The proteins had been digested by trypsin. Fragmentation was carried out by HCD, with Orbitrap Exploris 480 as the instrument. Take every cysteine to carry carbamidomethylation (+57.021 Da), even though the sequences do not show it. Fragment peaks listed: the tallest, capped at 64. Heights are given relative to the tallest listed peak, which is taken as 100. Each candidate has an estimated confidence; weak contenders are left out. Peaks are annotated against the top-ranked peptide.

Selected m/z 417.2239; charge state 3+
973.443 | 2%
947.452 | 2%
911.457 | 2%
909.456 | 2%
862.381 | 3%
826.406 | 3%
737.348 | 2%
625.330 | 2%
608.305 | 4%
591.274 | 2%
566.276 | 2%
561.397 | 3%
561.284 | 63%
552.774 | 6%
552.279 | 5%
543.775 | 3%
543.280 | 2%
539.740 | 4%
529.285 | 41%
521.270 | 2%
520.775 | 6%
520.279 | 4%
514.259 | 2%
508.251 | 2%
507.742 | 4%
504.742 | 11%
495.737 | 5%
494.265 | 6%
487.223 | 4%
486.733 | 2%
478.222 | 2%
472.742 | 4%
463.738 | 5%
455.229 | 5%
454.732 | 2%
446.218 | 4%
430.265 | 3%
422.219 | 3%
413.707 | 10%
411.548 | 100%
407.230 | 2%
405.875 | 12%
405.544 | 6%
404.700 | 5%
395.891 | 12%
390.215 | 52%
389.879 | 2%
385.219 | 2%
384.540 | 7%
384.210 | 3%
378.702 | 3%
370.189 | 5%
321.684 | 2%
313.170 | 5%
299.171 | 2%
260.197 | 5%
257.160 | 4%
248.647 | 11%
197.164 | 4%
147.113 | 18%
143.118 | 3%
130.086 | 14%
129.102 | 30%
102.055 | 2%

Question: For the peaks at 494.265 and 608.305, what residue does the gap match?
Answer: The observed gap, 114.040, agrees with the residue mass of asparagine (N), 114.043.

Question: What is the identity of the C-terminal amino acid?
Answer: K, that is, lysine.

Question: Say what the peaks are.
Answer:
411.548 → p-NH3³⁺
561.284 → y9²⁺
529.285 → y9-CH4SO²⁺
129.102 → y1-H2O
147.113 → y1
130.086 → y1-NH3
395.891 → p-CH4SO³⁺
248.647 → b4-NH3²⁺
504.742 → y8²⁺
413.707 → b7-NH3²⁺
494.265 → y4
552.774 → y9-NH3²⁺
260.197 → y2
552.279 → b9²⁺
495.737 → b8²⁺
313.170 → b5-NH3²⁺
370.189 → b6-NH3²⁺
487.223 → b8-NH3²⁺
257.160 → b4²⁺
608.305 → y5
472.742 → y8-CH4SO²⁺
422.219 → b7²⁺
826.406 → b7-NH3
378.702 → b6²⁺
430.265 → y4-CH4SO
625.330 → b5-NH3
973.443 → b8-NH3
486.733 → b8-H2O²⁺
102.055 → imm(E)
514.259 → internal-LRDE
737.348 → y6
321.684 → b5²⁺
407.230 → y3
385.219 → internal-LRD

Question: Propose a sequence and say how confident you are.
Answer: KLRDENSM(ox)LK
How sure: very strong
Other possibilities: -